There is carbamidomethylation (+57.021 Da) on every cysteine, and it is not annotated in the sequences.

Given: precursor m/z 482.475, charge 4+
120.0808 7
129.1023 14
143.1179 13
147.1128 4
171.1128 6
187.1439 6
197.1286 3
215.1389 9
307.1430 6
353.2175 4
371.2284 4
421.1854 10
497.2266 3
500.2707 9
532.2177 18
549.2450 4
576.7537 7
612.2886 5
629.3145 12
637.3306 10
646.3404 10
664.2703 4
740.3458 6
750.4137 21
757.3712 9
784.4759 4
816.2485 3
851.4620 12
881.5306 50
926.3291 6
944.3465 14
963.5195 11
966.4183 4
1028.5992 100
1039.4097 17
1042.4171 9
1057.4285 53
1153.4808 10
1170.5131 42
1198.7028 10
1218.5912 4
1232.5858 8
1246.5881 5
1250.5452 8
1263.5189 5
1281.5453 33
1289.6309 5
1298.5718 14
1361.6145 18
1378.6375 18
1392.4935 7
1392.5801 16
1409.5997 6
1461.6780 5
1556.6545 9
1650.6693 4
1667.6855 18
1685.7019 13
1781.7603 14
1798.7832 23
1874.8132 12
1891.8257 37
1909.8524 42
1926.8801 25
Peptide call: KLEEEQIILEDQNCK, carrying a calcium ion in place of two protons (+37.947 Da) at an undetermined site
P(correct): 0.90
Taxon: Homo sapiens
Annotation:
  129.1023 y1-H2O
  147.1128 y1
  307.1430 y2
  353.2175 b3-H2O
  371.2284 b3
  421.1854 y3
  500.2707 b4
  532.2177 y4-NH3
  549.2450 y4
  576.7537 y9-H2O²⁺
  612.2886 b5-NH3
  629.3145 b5
  664.2703 y5
  740.3458 b6-NH3
  757.3712 b6
  926.3291 y7-H2O
  944.3465 y7
  1039.4097 y8-H2O
  1057.4285 y8
  1153.4808 y9-NH3
  1170.5131 y9
  1246.5881 b10-NH3
  1281.5453 y10-NH3
  1298.5718 y10
  1361.6145 b11-NH3
  1378.6375 b11
  1409.5997 y11-H2O
  1556.6545 y12
  1667.6855 y13-H2O
  1685.7019 y13
  1781.7603 y14-NH3
  1798.7832 y14
  1926.8801 precursor

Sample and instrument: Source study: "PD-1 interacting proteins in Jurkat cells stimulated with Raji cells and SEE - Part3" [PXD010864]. The sample is from Homo sapiens. Sample details: strain: Jurkat T cells with Raji B cells; material: cell lysate; extract: Strep-Tactin affinity purification of PD-1 complexes. The digestion used trypsin. Acquisition instrument: Orbitrap Fusion Lumos. The software merged each recognised isotope cluster into one peak at charge 1.